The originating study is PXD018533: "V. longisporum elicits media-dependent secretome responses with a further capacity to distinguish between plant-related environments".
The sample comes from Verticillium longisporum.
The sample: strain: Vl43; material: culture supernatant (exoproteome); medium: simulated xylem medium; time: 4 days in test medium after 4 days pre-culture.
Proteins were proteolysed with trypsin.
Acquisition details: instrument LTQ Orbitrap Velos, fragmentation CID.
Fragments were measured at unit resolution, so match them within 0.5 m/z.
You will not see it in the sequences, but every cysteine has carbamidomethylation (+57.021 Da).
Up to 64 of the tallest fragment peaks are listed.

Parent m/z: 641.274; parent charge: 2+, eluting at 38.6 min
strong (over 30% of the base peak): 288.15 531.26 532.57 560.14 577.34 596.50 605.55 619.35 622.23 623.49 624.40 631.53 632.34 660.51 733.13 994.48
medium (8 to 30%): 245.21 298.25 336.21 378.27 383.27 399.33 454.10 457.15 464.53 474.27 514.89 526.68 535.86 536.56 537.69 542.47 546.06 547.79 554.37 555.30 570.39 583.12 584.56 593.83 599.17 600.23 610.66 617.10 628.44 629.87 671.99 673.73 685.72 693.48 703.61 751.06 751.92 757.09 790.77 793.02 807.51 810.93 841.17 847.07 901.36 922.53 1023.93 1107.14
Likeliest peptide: (pyro)-QM(ox)TDFENELR
Confidence: 0.99
Molecular formula: C53H80N14O21S
Calculated mass: 1280.5343 Da
Share of listed intensity explained: 24%
Bond coverage: 5 of 9
Measured neutral mass: 1280.533 Da
Order taken from the database: Q1-T3, N7-E8, L9-R10
Fragment assignments:
precursor-H2O++ 632.34
y5 660.51
b5 622.23
y4 531.26
b8 994.48
y2 288.15
y6 807.51
b4-H2O 457.15
y3-H2O 399.33
y7 922.53